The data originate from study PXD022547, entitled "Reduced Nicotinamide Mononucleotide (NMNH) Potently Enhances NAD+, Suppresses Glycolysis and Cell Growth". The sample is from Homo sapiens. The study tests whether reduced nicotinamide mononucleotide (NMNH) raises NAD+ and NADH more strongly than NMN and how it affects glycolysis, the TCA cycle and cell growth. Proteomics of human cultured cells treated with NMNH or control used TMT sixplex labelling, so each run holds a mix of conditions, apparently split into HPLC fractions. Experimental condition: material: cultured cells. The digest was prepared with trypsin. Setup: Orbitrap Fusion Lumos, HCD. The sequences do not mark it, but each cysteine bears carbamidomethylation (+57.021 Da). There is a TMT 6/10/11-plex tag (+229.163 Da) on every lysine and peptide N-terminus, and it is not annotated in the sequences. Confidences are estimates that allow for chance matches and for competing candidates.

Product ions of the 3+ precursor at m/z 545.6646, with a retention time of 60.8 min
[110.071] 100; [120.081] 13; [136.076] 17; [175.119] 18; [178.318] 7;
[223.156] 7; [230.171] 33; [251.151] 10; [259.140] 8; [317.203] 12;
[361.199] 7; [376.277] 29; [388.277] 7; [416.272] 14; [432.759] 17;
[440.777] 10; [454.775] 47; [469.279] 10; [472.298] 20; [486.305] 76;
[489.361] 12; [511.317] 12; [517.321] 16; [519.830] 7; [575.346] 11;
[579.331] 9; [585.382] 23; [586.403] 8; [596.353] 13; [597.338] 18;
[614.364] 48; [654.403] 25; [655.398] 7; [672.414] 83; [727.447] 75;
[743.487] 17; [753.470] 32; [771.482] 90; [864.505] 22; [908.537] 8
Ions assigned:
y1: 175.119
y4: 486.305
y5: 614.364
y6: 727.447
y7: 864.505
y7^2: 432.759
b2: 472.298
b3: 585.382
b4: 672.414
b5: 771.482
b6: 908.537
b6^2: 454.775
b7^2: 511.317
b8^2: 575.346
y2-NH3: 259.140
y4-NH3: 469.279
y5-H2O: 596.353
y5-NH3: 597.338
b4-H2O: 654.403
b5-H2O: 753.470
a5: 743.487
int. HL-CO: 223.156
int. HL: 251.151
imm. H: 110.071
tag ion: 230.171
Shortlist:
- LELSVHLQPITR (secure, 99%)
Calculated monoisotopic mass: 1633.9718 Da
Share of listed intensity explained: 83%
Bonds covered: 8 of 11
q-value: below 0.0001
Protein match: U5 small nuclear ribonucleoprotein 200 kDa helicase (SNRNP200, O75643)
Observed mass: 1633.972 Da
Order taken from the database: L1-E2, P9-T11